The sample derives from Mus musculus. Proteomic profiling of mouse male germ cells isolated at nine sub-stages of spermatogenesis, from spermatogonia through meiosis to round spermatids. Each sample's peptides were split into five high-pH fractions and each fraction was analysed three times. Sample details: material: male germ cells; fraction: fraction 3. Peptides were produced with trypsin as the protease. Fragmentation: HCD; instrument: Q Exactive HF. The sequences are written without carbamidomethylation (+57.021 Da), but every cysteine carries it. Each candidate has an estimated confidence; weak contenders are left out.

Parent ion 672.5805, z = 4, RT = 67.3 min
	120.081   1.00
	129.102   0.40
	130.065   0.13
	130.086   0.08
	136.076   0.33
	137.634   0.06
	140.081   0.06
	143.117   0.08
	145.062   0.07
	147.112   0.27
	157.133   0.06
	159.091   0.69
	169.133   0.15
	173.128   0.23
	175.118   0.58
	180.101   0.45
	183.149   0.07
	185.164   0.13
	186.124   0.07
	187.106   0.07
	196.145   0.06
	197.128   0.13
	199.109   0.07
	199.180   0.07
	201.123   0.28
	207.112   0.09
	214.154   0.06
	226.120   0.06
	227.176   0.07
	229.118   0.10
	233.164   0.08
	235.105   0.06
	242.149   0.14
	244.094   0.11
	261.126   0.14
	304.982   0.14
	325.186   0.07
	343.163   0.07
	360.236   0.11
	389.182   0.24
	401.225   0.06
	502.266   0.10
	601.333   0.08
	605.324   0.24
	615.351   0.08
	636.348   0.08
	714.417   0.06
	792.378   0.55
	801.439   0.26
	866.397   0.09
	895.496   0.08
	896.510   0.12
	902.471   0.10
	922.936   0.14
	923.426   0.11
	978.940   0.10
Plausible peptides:
1. LM[Oxidation]QLIVENFPSYRDEAEFEGKR [highly likely]
Calculated monoisotopic mass: 2686.3061 Da
Error: -4.9 ppm
Cleavages seen: 10 of 21
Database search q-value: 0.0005
Measured neutral mass: 2686.293 Da
Peak annotations:
	120.081   1.00 (immonium F)
	129.102   0.40 (?)
	130.065   0.13 (?)
	130.086   0.08 (?)
	136.076   0.33 (immonium Y)
	137.634   0.06 (?)
	140.081   0.06 (?)
	143.117   0.08 (?)
	145.062   0.07 (?)
	147.112   0.27 (?)
	157.133   0.06 (?)
	159.091   0.69 (?)
	169.133   0.15 (?)
	173.128   0.23 (?)
	175.118   0.58 (y(1)+)
	180.101   0.45 (?)
	183.149   0.07 (?)
	185.164   0.13 (?)
	186.124   0.07 (?)
	187.106   0.07 (?)
	196.145   0.06 (?)
	197.128   0.13 (b(2)-CH4SO+)
	199.109   0.07 (?)
	199.180   0.07 (?)
	201.123   0.28 (?)
	207.112   0.09 (?)
	214.154   0.06 (?)
	226.120   0.06 (?)
	227.176   0.07 (?)
	229.118   0.10 (?)
	233.164   0.08 (?)
	235.105   0.06 (?)
	242.149   0.14 (?)
	244.094   0.11 (?)
	261.126   0.14 (b(2)+)
	304.982   0.14 (?)
	325.186   0.07 (b(3)-CH4SO+)
	343.163   0.07 (internal-VEN)
	360.236   0.11 (y(3)+)
	389.182   0.24 (b(3)+)
	401.225   0.06 (?)
	502.266   0.10 (b(4)+)
	601.333   0.08 (?)
	605.324   0.24 (?)
	615.351   0.08 (b(5)+)
	636.348   0.08 (y(5)+)
	714.417   0.06 (b(6)+)
	792.378   0.55 (y(13)++)
	801.439   0.26 (?)
	866.397   0.09 (?)
	895.496   0.08 (?)
	896.510   0.12 (?)
	902.471   0.10 (?)
	922.936   0.14 (y(15)++)
	923.426   0.11 (?)
	978.940   0.10 (y(16)-NH3++)